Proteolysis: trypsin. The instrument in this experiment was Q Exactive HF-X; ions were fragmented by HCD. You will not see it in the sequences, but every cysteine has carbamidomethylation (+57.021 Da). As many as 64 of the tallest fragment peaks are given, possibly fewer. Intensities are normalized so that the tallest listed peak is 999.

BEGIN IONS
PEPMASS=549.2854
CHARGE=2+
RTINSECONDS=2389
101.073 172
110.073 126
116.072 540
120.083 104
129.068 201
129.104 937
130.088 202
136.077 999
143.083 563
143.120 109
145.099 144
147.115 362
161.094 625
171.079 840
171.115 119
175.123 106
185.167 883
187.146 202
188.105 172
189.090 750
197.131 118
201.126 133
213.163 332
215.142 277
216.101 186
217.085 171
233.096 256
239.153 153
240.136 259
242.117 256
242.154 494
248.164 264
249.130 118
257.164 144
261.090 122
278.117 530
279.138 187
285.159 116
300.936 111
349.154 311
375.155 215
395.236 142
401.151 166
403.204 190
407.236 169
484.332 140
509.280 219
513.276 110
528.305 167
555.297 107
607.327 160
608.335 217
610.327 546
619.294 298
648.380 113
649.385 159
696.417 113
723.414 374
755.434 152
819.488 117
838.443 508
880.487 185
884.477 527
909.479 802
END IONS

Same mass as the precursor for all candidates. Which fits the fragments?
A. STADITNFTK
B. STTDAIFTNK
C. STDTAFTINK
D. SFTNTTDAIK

STADITNFTK, candidate A. b and y ions matched to peaks: 10 for A, 4 for B, 3 for C and 1 for D.

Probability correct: 0.99
Peaks accounted for:
147.12,y1
248.16,y2
395.24,y3
509.28,y4
610.33,y5
723.41,y6
838.44,y7
909.48,y8
189.09,b2
375.16,b4
129.10,y1-H2O
130.09,y1-NH3
171.08,b2-H2O
242.12,b3-H2O
161.09,a2
120.08,immonium F